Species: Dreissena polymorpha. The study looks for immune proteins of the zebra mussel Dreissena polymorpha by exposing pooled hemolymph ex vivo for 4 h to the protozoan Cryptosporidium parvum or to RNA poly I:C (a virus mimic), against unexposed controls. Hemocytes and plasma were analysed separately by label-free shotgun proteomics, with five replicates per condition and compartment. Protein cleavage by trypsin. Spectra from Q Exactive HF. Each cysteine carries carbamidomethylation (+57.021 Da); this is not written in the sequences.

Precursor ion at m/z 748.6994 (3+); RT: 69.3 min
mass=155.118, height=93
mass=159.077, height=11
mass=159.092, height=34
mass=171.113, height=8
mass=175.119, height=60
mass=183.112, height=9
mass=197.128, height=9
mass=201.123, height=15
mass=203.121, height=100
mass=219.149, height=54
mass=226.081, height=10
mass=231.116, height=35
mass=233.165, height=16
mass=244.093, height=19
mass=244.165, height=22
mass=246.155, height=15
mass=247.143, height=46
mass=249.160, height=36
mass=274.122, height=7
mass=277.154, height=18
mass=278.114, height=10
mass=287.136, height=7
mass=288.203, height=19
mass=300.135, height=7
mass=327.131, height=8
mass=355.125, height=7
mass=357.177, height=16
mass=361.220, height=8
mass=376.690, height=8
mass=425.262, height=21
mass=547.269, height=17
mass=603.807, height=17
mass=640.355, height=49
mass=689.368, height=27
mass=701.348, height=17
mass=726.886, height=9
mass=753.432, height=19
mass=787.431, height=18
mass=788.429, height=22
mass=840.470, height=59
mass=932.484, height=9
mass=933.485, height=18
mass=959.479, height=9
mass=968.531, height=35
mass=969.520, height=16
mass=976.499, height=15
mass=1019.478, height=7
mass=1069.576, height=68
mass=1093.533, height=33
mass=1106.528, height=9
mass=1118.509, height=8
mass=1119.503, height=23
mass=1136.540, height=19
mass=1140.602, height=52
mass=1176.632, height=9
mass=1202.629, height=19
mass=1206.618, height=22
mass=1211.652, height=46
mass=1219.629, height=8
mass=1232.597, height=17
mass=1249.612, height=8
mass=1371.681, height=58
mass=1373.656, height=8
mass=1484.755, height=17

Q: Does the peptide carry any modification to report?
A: No modifications to list.

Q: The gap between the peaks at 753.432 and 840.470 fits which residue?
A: A difference of 87.038 is observed; it matches serine (S), residue mass 87.032.

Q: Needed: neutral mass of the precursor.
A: Multiplying (m/z − 1.00728) by 3 gives a neutral mass of 2243.076 Da.

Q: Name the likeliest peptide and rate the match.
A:
#1 VMSAQNELCAATQSLSQHLR | very high

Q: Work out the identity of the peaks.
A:
  159.08 int(SA)
  175.12 y1
  183.11 int(SL-H2O)
  201.12 int(SL)
  203.12 a2
  226.08 int(NE-H2O)
  231.12 b2
  244.09 int(NE)
  274.12 int(LC)
  287.14 int(SAQ)
  288.20 y2
  300.14 b3-H2O
  357.18 int(NEL)
  425.26 y3
  640.36 y5
  753.43 y6
  840.47 y7
  968.53 y8
  1069.58 y9
  1211.65 y11
  1371.68 y12
  1484.76 y13

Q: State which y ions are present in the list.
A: y1, y2, y3, y5, y6, y7, y8, y9, y11, y12 and y13.

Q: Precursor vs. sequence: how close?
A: With a calculated m/z of 748.7002, the error comes to -1.0 ppm.

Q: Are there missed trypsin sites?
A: None present.